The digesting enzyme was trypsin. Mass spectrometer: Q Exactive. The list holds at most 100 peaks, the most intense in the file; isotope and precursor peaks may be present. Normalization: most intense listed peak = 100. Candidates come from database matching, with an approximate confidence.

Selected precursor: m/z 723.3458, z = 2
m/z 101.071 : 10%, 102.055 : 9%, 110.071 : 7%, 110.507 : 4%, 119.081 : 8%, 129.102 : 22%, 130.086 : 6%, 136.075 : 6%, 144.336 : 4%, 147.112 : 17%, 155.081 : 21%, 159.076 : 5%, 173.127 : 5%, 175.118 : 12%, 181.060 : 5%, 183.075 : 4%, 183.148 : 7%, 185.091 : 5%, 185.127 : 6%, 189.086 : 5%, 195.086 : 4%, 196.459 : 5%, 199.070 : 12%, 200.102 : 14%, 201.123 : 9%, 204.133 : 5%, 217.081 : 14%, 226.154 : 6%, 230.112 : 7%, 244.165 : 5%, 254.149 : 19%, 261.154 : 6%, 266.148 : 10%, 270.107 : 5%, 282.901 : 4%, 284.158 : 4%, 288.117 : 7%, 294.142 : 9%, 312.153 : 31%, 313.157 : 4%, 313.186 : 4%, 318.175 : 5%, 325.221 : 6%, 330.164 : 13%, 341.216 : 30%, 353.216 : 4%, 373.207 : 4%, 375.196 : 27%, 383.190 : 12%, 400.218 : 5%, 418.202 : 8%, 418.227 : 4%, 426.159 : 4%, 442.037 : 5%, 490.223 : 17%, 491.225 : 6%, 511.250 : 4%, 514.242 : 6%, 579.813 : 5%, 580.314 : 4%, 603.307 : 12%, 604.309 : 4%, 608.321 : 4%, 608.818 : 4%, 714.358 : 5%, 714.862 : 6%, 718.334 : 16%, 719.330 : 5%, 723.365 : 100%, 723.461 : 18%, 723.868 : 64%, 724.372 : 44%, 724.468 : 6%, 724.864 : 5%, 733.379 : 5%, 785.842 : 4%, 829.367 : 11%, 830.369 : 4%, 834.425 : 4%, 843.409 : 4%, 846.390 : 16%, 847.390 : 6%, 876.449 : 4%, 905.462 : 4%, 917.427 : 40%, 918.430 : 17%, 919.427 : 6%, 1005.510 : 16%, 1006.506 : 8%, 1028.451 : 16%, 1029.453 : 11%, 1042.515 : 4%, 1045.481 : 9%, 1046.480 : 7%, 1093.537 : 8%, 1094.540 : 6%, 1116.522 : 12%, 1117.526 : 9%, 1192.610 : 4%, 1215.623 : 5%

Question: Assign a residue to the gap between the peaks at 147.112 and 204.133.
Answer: The observed gap, 57.021, agrees with the residue mass of glycine (G), 57.021.

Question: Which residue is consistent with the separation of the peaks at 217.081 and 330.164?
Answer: The gap is 113.083, which matches leucine or isoleucine (L/I), residue mass 113.084.

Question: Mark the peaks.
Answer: Imm-Q = 101.071, a1 = 102.055, y1-H2O = 129.102, y1-NH3 = 130.086, y1 = 147.112, internal SL-CO = 173.127, internal LA = 185.127, a2 = 189.086, b2-H2O = 199.070, internal AQ = 200.102, internal SL = 201.123, y2 = 204.133, b2 = 217.081, y3 = 261.154, b3-H2O = 312.153, b3-H2O isotope = 313.157, internal LAQ = 313.186, y4 = 318.175, b3 = 330.164, y5 = 375.196, b4-H2O = 383.190, internal SLAQ = 400.218, y6 = 490.223, y6 isotope = 491.225, b5-H2O = 511.250, y11-H2O++ = 514.242, y7 = 603.307, y7 isotope = 604.309, y8 = 718.334, y9-NH3 = 829.367, y9-NH3 isotope = 830.369, y9 = 846.390, y9 isotope = 847.390, y10 = 917.427, y10 isotope = 918.430, y10 2nd isotope = 919.427, y11-NH3 = 1028.451, y11-NH3 isotope = 1029.453, y11 = 1045.481, y11 isotope = 1046.480, y12 = 1116.522, y12 isotope = 1117.526

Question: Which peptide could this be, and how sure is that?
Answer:
1. ESLAQAQDIDGGGGK 99%